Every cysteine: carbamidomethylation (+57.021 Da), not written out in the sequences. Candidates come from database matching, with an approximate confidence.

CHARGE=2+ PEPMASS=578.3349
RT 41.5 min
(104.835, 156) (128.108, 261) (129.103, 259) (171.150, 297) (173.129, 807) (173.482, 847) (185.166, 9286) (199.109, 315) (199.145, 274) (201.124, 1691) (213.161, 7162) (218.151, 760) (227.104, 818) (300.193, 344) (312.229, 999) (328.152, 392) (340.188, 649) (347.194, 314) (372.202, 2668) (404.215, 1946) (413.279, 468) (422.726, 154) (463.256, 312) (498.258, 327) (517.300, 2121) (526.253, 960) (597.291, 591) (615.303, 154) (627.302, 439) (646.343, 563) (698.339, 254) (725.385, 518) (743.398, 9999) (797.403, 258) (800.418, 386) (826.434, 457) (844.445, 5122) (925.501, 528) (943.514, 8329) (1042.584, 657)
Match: LVVTPEIGEAK
Conf.: 0.99
Could also be: none found
Elemental formula: C52H90N12O17; Theoretical neutral mass: 1154.6547 Da; Mass error: +0.5 ppm; Bond coverage: 9 of 10; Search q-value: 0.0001; Species: Nitratidesulfovibrio vulgaris
Fragment ions:
(104.835, 156)(?) (128.108, 261)(?) (129.103, 259)(y(1)-H2O) (171.150, 297)(int VV-CO) (173.129, 807)(?) (173.482, 847)(?) (185.166, 9286)(a(2)) (199.109, 315)(int TP) (199.145, 274)(int VV) (201.124, 1691)(y(2)-NH3) (213.161, 7162)(b(2)) (218.151, 760)(y(2)) (227.104, 818)(int PE) (300.193, 344)(int VVT) (312.229, 999)(b(3)) (328.152, 392)(int TPE) (340.188, 649)(int PEI) (347.194, 314)(y(3)) (372.202, 2668)(y(7)++) (404.215, 1946)(y(4)) (413.279, 468)(b(4)) (422.726, 154)(y(8)++) (463.256, 312)(y(9)-H2O++) (498.258, 327)(?) (517.300, 2121)(y(5)) (526.253, 960)(int PEIGE) (597.291, 591)(int PEIGEA) (615.303, 154)(?) (627.302, 439)(?) (646.343, 563)(y(6)) (698.339, 254)(?) (725.385, 518)(y(7)-H2O) (743.398, 9999)(y(7)) (797.403, 258)(?) (800.418, 386)(?) (826.434, 457)(y(8)-H2O) (844.445, 5122)(y(8)) (925.501, 528)(y(9)-H2O) (943.514, 8329)(y(9)) (1042.584, 657)(y(10))

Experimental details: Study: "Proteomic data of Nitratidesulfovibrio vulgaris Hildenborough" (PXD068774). This sample is of Nitratidesulfovibrio vulgaris str. Hildenborough origin. Sample conditions: strain: Hildenborough DSM 644; material: whole cell pellet; treatment: no sulfamethoxazole; dose: 0 µM; medium: hydrogen, acetate, sulfate; time: day 31, late stationary phase; extract: tryptic digest of crude extract. Protease: trypsin. Tandem mass spectra were obtained on Orbitrap Fusion by means of HCD fragmentation.